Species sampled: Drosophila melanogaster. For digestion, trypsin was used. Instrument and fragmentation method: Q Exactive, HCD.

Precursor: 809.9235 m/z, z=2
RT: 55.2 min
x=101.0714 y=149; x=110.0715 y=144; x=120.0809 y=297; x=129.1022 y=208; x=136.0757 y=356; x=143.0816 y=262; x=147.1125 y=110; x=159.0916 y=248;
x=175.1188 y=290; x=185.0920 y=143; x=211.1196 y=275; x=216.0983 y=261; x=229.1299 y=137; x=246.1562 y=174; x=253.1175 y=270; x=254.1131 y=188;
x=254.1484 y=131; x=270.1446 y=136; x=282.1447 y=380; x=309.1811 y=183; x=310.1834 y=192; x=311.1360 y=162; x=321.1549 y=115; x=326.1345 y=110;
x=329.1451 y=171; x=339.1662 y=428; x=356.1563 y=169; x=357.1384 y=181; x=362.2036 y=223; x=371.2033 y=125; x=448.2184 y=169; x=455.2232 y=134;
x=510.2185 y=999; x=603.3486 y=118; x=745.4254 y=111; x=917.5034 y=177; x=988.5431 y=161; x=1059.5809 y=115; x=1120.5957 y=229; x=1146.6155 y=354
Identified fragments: a1 = 101.0714; y1-H2O = 129.1022; y1 = 147.1125; b2 = 216.0983; b4-H2O = 356.1563; b4-NH3 = 357.1384; y3 = 362.2036; b5-H2O = 455.2232; y6 = 603.3486; y8 = 745.4254; y10 = 917.5034; y11 = 988.5431; y12 = 1059.5809; y13 = 1146.6155
Top hit: QSSAVSAATAAAAAVSQK (high)
Mods: none | Chemical formula: C66H115N21O26 | Error: +0.1 ppm | Bonds covered: 9 of 17 | Observed mass: 1617.832 Da | Stretches of unproven order: Q1-S2, S3-V5, T9-A10, A13-V15, S16-Q17